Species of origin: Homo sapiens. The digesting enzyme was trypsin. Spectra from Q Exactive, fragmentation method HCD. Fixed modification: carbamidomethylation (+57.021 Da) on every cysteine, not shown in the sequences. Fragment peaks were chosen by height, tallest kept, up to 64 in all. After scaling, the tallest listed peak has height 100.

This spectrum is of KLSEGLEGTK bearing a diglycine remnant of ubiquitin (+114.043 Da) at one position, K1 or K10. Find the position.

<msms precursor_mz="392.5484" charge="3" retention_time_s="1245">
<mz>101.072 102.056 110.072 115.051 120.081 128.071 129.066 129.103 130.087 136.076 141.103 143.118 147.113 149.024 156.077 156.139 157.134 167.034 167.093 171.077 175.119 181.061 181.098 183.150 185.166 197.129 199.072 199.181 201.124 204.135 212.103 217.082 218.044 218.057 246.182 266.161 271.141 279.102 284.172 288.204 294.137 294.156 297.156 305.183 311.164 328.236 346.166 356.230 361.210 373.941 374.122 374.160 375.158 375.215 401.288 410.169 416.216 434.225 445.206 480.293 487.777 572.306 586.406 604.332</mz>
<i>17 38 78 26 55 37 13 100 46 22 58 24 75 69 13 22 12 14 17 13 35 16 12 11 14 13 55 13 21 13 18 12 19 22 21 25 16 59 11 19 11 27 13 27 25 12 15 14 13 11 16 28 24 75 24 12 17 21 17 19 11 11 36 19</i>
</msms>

ion(s): y1+ at 147.113, y3+ at 305.183 and y4+ at 434.225 | fits: K1 | does not fit: K10. The position is K1, as in K[GG]LSEGLEGTK.

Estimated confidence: firm, 99%
Ion assignments: 102.06 immonium E, 129.10 y1-H2O+, 130.09 y1-NH3+, 147.11 y1+, 294.16 y6-NH3++, 305.18 y3+, 328.24 a2+, 356.23 b2+, 416.22 y4-H2O+, 434.23 y4+, 572.31 b4+, 604.33 y6+